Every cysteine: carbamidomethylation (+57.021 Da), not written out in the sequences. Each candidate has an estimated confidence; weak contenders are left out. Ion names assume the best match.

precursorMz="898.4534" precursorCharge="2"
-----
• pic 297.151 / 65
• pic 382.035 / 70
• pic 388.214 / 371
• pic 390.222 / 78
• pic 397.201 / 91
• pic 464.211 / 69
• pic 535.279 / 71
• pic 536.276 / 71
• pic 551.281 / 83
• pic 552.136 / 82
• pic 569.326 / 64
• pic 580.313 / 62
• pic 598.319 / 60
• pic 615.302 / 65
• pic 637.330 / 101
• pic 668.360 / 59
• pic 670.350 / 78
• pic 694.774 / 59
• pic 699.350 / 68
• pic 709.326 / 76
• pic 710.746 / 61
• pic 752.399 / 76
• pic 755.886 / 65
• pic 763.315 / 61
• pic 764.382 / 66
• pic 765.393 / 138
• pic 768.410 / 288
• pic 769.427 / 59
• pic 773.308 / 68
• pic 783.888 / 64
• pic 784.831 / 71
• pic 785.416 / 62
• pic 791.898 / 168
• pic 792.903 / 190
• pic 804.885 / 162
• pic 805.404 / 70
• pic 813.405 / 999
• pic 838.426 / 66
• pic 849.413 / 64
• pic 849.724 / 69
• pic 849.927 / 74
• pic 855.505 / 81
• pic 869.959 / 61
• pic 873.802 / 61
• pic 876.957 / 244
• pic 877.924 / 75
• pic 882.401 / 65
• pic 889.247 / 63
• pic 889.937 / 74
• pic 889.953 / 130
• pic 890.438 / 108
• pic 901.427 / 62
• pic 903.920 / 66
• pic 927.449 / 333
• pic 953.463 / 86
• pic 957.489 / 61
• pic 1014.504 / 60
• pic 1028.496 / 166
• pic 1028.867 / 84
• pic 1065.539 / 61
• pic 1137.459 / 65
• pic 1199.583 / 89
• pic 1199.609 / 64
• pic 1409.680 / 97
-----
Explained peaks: [(388.214, "y4+"), (397.201, "b4+"), (535.279, "y5+"), (755.886, "y13-H2O++"), (764.382, "y7+"), (768.410, "b7+"), (804.885, "y14-NH3++"), (813.405, "y14++"), (889.953, "prec-NH3++"), (927.449, "y8+"), (1014.504, "b9-H2O+"), (1028.496, "y9+"), (1199.609, "y10+")]
Best match: VAPESLK(carb)TYQTFPSGK (0.90)
Modified residues: carbamylation on K7
Bond coverage: 8 of 15
Order not shown by the fragments: V1-A2, P3-E4, S5-L6, Q10-T11, P13-K16

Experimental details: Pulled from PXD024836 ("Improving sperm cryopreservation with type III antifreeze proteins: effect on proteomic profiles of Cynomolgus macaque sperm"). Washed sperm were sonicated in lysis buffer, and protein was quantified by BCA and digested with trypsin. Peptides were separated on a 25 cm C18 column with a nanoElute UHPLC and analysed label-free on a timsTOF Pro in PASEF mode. Proteolysis was carried out with trypsin. Spectrometer: timsTOF Pro.